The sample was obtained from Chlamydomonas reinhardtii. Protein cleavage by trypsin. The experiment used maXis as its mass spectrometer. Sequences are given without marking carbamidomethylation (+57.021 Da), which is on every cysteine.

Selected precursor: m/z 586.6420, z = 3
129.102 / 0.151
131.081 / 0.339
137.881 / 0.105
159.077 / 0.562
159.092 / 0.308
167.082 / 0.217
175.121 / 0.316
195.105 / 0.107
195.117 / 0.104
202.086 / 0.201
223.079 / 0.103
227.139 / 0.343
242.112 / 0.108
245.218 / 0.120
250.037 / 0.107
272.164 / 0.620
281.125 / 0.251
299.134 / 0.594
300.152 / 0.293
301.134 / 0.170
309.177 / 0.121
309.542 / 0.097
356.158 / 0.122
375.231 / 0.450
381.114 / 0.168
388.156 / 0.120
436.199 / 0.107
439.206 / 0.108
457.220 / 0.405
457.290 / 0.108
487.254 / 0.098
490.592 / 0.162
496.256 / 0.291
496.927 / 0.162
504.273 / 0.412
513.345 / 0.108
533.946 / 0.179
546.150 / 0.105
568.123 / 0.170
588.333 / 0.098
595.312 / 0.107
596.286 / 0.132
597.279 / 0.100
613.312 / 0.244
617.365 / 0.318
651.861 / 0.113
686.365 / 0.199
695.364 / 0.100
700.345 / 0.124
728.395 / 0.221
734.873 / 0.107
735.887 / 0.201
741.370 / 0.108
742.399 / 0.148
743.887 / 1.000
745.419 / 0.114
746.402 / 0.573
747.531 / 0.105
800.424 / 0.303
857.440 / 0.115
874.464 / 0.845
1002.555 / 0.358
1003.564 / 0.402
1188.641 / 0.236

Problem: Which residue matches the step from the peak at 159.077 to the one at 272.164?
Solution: Gap 113.087: leucine or isoleucine (L/I), residue mass 113.084.

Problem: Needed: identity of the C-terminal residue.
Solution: Arginine, R.

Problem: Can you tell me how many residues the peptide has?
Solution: Peptide length = 15 residues.

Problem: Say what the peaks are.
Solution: 131.081 [a2] | 159.077 [b2] | 159.092 [imm W] | 175.121 [y1] | 272.164 [b3] | 281.125 [int(PSN-H2O)] | 299.134 [int(PSN)] | 375.231 [y3] | 487.254 [y4-NH3] | 496.256 [y12(3+)] | 504.273 [y4] | 613.312 [int(PSNWK)] | 617.365 [y5] | 686.365 [y11-H2O(2+)] | 695.364 [y11(2+)] | 728.395 [y6-H2O] | 734.873 [y12-H2O(2+)] | 741.370 [int(PSNWKQ)] | 743.887 [y12(2+)] | 746.402 [y6] | 800.424 [y13(2+)] | 857.440 [y7-NH3] | 874.464 [y7] | 1002.555 [y8] | 1003.564 [y8 iso1] | 1188.641 [y9]

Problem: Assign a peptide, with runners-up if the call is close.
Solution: SALPSNWKQELESLR - 0.99